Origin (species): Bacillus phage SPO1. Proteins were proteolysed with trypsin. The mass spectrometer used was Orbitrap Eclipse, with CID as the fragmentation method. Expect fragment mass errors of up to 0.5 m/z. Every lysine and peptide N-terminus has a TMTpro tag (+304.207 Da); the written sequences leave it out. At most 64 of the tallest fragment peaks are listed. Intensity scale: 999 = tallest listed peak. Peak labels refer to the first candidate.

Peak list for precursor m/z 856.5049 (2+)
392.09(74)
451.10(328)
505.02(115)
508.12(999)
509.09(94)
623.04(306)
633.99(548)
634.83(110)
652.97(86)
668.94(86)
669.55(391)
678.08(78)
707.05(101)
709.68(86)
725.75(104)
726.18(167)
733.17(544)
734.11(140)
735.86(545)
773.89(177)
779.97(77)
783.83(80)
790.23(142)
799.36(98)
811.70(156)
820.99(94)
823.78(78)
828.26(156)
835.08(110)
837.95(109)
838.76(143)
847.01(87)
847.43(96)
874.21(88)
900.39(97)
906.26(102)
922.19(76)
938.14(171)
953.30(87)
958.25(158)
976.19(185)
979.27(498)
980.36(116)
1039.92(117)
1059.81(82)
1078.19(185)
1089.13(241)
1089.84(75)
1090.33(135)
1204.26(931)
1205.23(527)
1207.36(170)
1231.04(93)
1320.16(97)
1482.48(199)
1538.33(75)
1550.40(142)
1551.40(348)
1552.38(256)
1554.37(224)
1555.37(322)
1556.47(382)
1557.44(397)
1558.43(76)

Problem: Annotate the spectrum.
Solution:
ion	m/z
y1 +K	451.10
y2 +G	508.12
y3 +D	623.04
y5 +VL	835.08
y6 +S	922.19
y7 +G	979.27
y8 +V	1078.19
y9 +E	1207.36
b1 +S	392.09
b2 +L	505.02
b3 +E	633.99
b4 +V	733.17
b5 +G	790.23
b7 +SV	976.19
b9 +LD	1204.26
b7-H2O	958.25
precursor-H2O++	847.43
y2 isotope	509.09
b3 isotope	634.83
b4 isotope	734.11
y7 isotope	980.36
b9 isotope	1205.23

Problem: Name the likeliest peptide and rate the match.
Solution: SLEVGSVLDGK
Certainty: very high

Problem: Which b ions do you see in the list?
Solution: b1, b2, b3, b4, b5, b7 and b9.

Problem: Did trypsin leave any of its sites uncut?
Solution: Zero.

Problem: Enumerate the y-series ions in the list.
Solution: y1, y2, y3, y5, y6, y7, y8 and y9.